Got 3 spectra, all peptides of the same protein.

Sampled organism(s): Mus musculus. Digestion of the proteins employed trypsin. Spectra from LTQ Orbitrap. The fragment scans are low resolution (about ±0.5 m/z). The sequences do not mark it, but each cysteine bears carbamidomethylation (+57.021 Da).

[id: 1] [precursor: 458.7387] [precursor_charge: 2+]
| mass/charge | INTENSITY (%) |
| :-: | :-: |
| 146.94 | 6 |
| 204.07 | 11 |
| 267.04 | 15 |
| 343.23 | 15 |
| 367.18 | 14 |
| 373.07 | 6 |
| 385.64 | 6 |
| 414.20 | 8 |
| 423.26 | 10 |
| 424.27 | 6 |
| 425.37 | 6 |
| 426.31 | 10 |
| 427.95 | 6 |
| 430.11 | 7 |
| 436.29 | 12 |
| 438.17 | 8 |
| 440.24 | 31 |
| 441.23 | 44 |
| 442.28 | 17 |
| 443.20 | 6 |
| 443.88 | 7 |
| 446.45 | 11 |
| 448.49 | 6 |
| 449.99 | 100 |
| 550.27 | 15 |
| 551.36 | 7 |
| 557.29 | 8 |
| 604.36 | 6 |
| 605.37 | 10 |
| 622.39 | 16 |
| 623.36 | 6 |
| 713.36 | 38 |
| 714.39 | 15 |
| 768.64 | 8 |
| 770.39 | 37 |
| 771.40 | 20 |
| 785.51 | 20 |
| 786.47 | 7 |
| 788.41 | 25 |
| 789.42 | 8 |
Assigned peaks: [(204.07, "y2+"), (367.18, "y3+"), (622.39, "y5+"), (785.51, "y6+"), (550.27, "b4+"), (713.36, "b5+"), (770.39, "b6+"), (604.36, "y5-H2O+"), (605.37, "y5-NH3+"), (267.04, "a2+"), (423.26, "a3+"), (449.99, "p-H2O++"), (551.36, "b4+ 13C"), (623.36, "y5+ 13C"), (714.39, "b5+ 13C"), (771.40, "b6+ 13C"), (786.47, "y6+ 13C")]
Assignment: MYRVYGK
Assignment confidence: 98%
Lower-ranked matches: none

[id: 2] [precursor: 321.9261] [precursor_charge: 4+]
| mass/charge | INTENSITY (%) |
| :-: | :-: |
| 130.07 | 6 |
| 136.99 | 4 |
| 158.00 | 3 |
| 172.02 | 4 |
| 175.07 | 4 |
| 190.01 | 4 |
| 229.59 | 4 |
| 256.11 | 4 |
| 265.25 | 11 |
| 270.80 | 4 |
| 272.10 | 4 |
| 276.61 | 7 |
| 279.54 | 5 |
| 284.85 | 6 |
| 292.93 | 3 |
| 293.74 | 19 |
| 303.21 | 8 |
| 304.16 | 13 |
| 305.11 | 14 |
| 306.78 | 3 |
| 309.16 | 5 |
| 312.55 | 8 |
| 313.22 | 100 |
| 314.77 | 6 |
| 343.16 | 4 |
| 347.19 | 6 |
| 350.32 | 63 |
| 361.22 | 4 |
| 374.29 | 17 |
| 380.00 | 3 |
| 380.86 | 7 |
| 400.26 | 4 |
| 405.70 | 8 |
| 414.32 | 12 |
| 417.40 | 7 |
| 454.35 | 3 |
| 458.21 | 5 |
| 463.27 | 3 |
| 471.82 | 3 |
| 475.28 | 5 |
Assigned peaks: [(175.07, "y1+"), (272.10, "y2+"), (400.26, "y3+"), (265.25, "y4++"), (350.32, "y6++"), (414.32, "y7++"), (343.16, "b2+"), (458.21, "b3+"), (293.74, "b4++"), (405.70, "y7-NH3++ or y7-H2O++")]
Assignment: RWDQGLEKPR
Assignment confidence: 98%
Lower-ranked matches: none

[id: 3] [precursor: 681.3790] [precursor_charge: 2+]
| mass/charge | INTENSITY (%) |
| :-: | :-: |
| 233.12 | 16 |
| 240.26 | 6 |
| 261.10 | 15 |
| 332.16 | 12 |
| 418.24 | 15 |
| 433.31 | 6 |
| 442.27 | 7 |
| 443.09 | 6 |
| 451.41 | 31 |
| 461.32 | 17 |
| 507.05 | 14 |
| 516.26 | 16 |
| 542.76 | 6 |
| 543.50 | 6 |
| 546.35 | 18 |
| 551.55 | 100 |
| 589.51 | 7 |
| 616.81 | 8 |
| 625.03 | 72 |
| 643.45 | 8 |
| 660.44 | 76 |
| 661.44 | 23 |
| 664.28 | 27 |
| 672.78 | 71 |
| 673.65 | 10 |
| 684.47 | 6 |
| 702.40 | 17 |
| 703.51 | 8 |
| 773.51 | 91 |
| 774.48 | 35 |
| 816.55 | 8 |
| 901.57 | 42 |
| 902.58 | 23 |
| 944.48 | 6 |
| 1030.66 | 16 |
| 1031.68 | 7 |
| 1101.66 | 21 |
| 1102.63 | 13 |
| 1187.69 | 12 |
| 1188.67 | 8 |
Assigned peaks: [(418.24, "y3+"), (546.35, "y4+"), (660.44, "y5+"), (773.51, "y6+"), (901.57, "y7+"), (451.41, "y7++"), (1030.66, "y8+"), (516.26, "y8++"), (1101.66, "y9+"), (551.55, "y9++"), (625.03, "y10++"), (261.10, "b2+"), (332.16, "b3+"), (461.32, "b4+"), (589.51, "b5+"), (702.40, "b6+"), (816.55, "b7+"), (944.48, "b8+"), (1187.69, "b10+"), (643.45, "y5-NH3+"), (442.27, "y7-H2O++"), (507.05, "y8-H2O++"), (684.47, "b6-H2O+"), (233.12, "a2+"), (433.31, "a4+"), (672.78, "p-H2O++"), (661.44, "y5+ 13C"), (703.51, "b6+ 13C"), (774.48, "y6+ 13C"), (902.58, "y7+ 13C"), (1031.68, "y8+ 13C"), (1102.63, "y9+ 13C"), (1188.67, "b10+ 13C")]
Assignment: LFAEKINKNER
Assignment confidence: 99%
Lower-ranked matches: none

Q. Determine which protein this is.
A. Protein flightless-1 homolog (Flii, Q9JJ28).

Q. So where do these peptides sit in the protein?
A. RWDQGLEKPR (475-484), MYRVYGK (621-627), LFAEKINKNER (674-684).

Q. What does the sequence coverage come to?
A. 28 out of 1271 residues (2%).